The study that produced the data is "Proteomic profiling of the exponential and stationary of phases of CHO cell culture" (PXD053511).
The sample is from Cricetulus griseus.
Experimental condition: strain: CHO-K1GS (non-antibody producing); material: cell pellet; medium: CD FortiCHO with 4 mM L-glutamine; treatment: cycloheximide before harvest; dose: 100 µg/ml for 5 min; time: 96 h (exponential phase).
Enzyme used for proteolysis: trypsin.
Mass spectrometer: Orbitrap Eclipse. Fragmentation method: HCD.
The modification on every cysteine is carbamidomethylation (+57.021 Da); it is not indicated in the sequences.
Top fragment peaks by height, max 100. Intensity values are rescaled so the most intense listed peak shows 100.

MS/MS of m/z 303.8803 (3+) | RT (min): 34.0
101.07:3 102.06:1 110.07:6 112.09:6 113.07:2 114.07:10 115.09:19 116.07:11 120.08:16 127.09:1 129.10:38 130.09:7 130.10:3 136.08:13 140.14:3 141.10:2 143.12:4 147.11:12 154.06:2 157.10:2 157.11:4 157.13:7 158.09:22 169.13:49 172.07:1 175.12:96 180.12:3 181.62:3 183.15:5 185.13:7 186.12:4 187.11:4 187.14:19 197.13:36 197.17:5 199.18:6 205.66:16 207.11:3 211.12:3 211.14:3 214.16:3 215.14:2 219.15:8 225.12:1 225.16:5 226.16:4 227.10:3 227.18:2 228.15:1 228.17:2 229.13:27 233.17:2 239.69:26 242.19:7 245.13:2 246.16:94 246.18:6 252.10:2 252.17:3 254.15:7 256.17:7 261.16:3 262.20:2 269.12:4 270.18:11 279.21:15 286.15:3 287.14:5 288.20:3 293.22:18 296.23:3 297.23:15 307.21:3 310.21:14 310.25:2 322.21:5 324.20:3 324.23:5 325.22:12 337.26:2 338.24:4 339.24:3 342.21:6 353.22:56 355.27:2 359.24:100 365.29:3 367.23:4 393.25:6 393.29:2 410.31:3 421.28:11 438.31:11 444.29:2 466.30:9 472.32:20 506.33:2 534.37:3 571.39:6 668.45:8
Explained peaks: 175.12 (y1+ +R), 246.16 (y2+ +A), 359.24 (y3+ +I), 180.12 (y3++), 472.32 (y4+ +L), 571.39 (y5+ +V), 668.45 (y6+ +P), 242.19 (b2+ +LK), 339.24 (b3+ +P), 438.31 (b4+ +V), 157.11 (y1-H2O+), 158.09 (y1-NH3+), 228.15 (y2-H2O+), 229.13 (y2-NH3+), 342.21 (y3-NH3+), 225.16 (b2-NH3+), 322.21 (b3-NH3+), 421.28 (b4-NH3+), 211.14 (b4-NH3++), 534.37 (b5-NH3+), 324.23 (b6-NH3++), 410.31 (a4+), 157.13 (int IA-CO), 169.13 (int PV-CO), 185.13 (int IA), 197.13 (int PV), 199.18 (int LI-CO), 226.16 (int KP), 227.18 (int LI), 310.21 (int PVL), 325.22 (int KPV), 112.09 (immonium R-NH3)
Possible peptides: {"LKPVLIAR": "very likely"}
Mods: none
Molecular formula: C43H80N12O9
Precursor error: +2.1 ppm
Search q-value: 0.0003
Observed mass: 908.619 Da